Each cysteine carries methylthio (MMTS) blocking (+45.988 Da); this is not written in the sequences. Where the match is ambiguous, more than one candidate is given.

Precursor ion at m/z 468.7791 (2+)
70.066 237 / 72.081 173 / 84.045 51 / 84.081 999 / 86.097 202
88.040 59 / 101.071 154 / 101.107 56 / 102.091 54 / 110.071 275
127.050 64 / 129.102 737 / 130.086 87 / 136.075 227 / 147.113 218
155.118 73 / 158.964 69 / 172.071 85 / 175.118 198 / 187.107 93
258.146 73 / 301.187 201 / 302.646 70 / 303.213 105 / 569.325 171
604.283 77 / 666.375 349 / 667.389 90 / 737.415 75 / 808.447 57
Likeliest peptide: KAAPPPVEK - 99%
Molecular formula: C43H73N11O12 | Calculated mass: 935.5440 Da | Error: -0.4 ppm | Explained intensity: 61% | Bonds covered: 5 of 8 | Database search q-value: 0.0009 | Protein: Nuclear polyadenylated RNA-binding protein NAB2 (NAB2, P32505) | Residues whose order the peaks leave open: P5-E8
Interpreted peaks: 70.066 [imm. P] | 72.081 [imm. V] | 84.045 [imm. E-H2O] | 84.081 [imm. K-NH3] | 101.107 [a1] | 129.102 [y1-H2O] | 130.086 [y1-NH3] | 147.113 [y1] | 258.146 [y2-H2O] | 569.325 [y5] | 666.375 [y6] | 737.415 [y7] | 808.447 [y8]

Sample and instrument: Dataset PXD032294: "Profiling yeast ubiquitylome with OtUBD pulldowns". Species: Saccharomyces cerevisiae. Sample details: material: whole cell lysate, affinity pulldown eluate; medium: YPD; time: mid-exponential phase. Proteins were proteolysed with trypsin. Note that the instrument was Q Exactive.